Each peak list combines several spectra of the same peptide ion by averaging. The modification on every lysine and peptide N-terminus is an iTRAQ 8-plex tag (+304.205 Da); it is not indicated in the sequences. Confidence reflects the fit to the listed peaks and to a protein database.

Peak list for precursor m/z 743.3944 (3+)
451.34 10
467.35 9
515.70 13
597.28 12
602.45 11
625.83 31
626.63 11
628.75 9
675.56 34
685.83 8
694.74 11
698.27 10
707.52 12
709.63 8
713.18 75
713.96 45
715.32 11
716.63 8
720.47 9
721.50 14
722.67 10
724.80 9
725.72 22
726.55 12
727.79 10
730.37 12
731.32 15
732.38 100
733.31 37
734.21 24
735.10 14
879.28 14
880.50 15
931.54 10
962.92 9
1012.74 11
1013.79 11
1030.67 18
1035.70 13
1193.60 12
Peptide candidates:
* AGVNVSVVYGVM[+15.9949]PPEAYR (90%)
Molecular formula: C93[13C]7H158N25[15N]O29S
Monoisotopic mass: 2227.1614 Da
Intensity explained: 40%
Bond coverage: 6 of 17
From protein: Coproporphyrinogen-III oxidase 1, chloroplastic (CPX1, Q9LR75)
Protein's organism: Arabidopsis thaliana
Order taken from the database: A1-V7, P13-R18
Annotated peaks: 597.28 [b9++], 625.83 [b10++], 675.56 [b11++], 715.32 [y6-NH3], 732.38 [y6], 733.31 [y6 iso1], 879.28 [y7], 931.54 [b7], 1030.67 [b8], 1035.70 [y9], 1193.60 [b9]

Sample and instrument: In terms of species, the sample is from Arabidopsis thaliana. Precursor fragmentation: CID. MS2 resolution: low (0.5 m/z tolerance).